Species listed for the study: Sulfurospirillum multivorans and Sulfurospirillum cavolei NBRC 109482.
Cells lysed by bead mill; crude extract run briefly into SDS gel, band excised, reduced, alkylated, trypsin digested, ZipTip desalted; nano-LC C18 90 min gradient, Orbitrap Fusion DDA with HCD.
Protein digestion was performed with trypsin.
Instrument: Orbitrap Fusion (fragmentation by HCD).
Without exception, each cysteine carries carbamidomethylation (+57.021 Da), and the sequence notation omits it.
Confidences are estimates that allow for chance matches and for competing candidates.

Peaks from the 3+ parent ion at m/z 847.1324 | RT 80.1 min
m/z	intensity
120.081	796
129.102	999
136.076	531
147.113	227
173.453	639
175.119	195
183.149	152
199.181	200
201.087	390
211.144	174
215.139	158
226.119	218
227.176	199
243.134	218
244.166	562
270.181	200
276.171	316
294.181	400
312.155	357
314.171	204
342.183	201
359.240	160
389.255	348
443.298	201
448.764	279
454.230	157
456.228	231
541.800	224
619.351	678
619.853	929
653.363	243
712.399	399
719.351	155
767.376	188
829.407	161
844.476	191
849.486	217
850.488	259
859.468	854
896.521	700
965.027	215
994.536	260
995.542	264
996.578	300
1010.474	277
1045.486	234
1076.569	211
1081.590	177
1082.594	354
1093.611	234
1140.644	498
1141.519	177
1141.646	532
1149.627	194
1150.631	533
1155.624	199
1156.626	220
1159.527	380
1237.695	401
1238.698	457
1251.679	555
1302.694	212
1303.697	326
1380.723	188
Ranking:
#1 FKLPMLNPVDFPPFPQIDAKPK - 90%
Mods: none
Precursor mass error: +1.8 ppm
Share of listed intensity explained: 48%
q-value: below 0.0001
Species: Sulfurospirillum multivorans
Observed mass: 2538.375 Da
Order not fixed by the main ion series: F1-K2, P4-N7, P8-D10, P13-F14, P15-D18, A19-K20
Annotation:
- 147.113: y1
- 244.166: y2
- 443.298: y4
- 896.521: y8
- 448.764: y8^2+
- 1140.644: y10
- 1237.695: y11
- 619.351: y11^2+
- 276.171: b2
- 389.255: b3
- 844.476: b7
- 1155.624: b10
- 1302.694: b11
- 129.102: y1-H2O
- 312.155: int PVD
- 342.183: int LPM
- 454.230: int PQID
- 456.228: int PMLN
- 653.363: int PQIDAK
- 120.081: imm F
- 619.853: y11^2+ M+1
- 1141.646: y10 M+1
- 1156.626: b10 M+1
- 1238.698: y11 M+1
- 1303.697: b11 M+1